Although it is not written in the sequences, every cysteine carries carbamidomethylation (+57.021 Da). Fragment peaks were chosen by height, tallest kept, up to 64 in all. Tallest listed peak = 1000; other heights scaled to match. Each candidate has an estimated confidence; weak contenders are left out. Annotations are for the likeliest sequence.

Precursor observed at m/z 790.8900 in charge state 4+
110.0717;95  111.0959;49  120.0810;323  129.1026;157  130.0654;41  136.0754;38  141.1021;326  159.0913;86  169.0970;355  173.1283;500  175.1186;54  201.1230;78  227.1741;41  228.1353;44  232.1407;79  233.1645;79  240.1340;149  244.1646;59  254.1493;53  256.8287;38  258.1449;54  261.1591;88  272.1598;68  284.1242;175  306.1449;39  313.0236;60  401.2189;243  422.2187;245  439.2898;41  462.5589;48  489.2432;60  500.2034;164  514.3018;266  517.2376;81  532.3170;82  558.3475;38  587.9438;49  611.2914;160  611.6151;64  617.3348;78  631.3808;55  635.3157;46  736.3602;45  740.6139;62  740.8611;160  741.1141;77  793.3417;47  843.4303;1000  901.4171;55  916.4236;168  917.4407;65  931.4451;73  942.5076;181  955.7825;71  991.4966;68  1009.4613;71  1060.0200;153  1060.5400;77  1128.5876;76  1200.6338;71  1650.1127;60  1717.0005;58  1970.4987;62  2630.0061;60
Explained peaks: 175.1186 [y1 +R], 232.1407 [y2 +G], 489.2432 [y4 +QE], 617.3348 [y5 +K], 843.4303 [y7 +PE], 422.2187 [y7 2+], 942.5076 [y8 +V], 1128.5876 [y9 +W], 991.4966 [y17 2+], 1060.0200 [y18 2+ +H], 931.4451 [y24 3+], 740.8611 [y26 4+ +PA], 201.1230 [b2 +SL], 917.4407 [b17 2+], 173.1283 [a2], 141.1021 [internal-PA-CO], 169.0970 [internal-PA], 240.1340 [internal-EK-H2O], 258.1449 [internal-EK], 284.1242 [internal-PAD], 110.0717 [H immonium], 120.0810 [F immonium], 159.0913 [W immonium], 741.1141 [y26 4+ isotope]
Candidate: SLPADTDGWVHLQ[Deamidated]FHAGQAWVPEKQEGR [45%] / SLPADTDGWVHLQFHAGQAWVPEKQEGR via the M+1 peak [30%] / SLPADTDGWVHLQFHAGQ[Deamidated]AWVPEKQEGR [15%]

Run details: Organism: Homo sapiens. Proteins were digested with trypsin. The data were collected using HCD fragmentation.